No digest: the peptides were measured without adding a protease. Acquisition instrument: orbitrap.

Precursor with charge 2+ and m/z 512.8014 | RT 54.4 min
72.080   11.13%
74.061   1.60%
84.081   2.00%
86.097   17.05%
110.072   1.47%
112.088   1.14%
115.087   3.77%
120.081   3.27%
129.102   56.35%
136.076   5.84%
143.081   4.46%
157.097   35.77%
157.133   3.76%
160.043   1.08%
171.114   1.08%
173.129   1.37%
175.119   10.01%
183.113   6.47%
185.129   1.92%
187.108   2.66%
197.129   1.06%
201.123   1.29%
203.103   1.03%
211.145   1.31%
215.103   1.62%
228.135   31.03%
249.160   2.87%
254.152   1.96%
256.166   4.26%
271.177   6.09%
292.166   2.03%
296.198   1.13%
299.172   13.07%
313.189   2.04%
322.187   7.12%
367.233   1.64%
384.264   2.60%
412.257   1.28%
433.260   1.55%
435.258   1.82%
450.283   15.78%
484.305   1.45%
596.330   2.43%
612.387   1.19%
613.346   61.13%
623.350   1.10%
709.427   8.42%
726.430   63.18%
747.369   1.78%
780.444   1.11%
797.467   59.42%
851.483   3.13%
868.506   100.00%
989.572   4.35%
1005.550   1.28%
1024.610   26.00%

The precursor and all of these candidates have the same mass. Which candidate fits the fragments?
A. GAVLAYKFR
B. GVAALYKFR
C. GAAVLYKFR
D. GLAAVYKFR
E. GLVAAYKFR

Pick B, GVAALYKFR. Per candidate, the matched b and y ions number 7 for A, 11 for B, 7 for C, 7 for D and 6 for E.

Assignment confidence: confident, 99%
Peak assignments: imm. V 72.080; imm. K-NH3 84.081; imm. L/I 86.097; imm. R-NH3 112.088; internal AA-CO 115.087; imm. F 120.081; a2 129.102; imm. Y 136.076; internal AA 143.081; b2 157.097; internal AL-CO 157.133; internal VA 171.114; y1 175.119; internal AL 185.129; b3 228.135; internal AAL 256.166; a4 271.177; internal YK 292.166; b4 299.172; y2 322.187; a5 384.264; b5 412.257; y3-NH3 433.260; y3 450.283; y4 613.346; y5 726.430; y6-NH3 780.444; y6 797.467; y7-NH3 851.483; y7 868.506